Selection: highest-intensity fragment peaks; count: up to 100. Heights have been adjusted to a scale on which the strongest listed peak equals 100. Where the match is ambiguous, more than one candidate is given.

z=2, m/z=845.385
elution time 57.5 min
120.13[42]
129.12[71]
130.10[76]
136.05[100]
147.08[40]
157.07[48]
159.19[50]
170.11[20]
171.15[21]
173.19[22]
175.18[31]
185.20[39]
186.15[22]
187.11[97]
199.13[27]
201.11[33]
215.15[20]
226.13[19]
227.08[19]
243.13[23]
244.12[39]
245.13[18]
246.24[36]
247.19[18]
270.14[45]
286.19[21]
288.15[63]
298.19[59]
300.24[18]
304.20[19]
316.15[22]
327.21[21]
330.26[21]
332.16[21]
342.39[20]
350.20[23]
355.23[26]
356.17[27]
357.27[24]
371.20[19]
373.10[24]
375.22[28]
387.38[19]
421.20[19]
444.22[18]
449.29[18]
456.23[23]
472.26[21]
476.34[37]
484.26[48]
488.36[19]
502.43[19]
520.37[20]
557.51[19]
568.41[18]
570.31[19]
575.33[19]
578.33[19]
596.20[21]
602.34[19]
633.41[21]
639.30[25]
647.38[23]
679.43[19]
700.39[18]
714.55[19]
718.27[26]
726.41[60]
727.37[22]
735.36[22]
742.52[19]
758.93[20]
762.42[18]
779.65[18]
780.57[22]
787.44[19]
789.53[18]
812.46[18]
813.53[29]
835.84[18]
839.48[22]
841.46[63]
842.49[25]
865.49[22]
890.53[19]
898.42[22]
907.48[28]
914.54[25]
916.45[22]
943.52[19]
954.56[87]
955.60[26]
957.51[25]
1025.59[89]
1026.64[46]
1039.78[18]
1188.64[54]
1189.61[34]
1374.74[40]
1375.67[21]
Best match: EWGEYALDSYTEVK
Confidence in the match: 99%
Molecular formula: C77H108N16O27
Calculated mass: 1688.7570 Da
Backbone bonds with an ion: 12 of 13
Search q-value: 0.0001
Observed mass: 1688.755 Da
Stretches of unproven order: E1-W2
Matched peaks: y1 +K 147.08; y2 +V 246.24; y3 +E 375.22; y4 +T 476.34; y5 +Y 639.30; y6 +S 726.41; y7 +D 841.46; y8 +L 954.56; y9 +A 1025.59; y10 +Y 1188.64; y12 +GE 1374.74; b2 +EW 316.15; b3 +G 373.10; y1-H2O 129.12; y1-NH3 130.10; b2-H2O 298.19; b3-H2O 355.23; b4-H2O 484.26; b5-H2O 647.38; b6-H2O 718.27; a2 288.15; Imm-Y 136.05; Imm-W 159.19; y6 M+1 727.37; y7 M+1 842.49; y8 M+1 955.60; y9 M+1 1026.64; y10 M+1 1189.61; y12 M+1 1375.67

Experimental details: The sample derives from Exaiptasia diaphana. Host fraction separated from symbionts by centrifugation, freeze-dried; proteins from metabolite-extraction pellet by filter-aided prep (SDC, reduction, alkylation, trypsin), C18 desalting; nanoLC C18 gradient, Orbitrap Fusion Lumos DDA top-20 HCD, ion-trap MS2. Experimental condition: material: host tissue fraction (symbionts removed). Peptides were produced with trypsin as the protease. Acquisition: HCD on Orbitrap Fusion Lumos. Fragment tolerance: 0.5 m/z.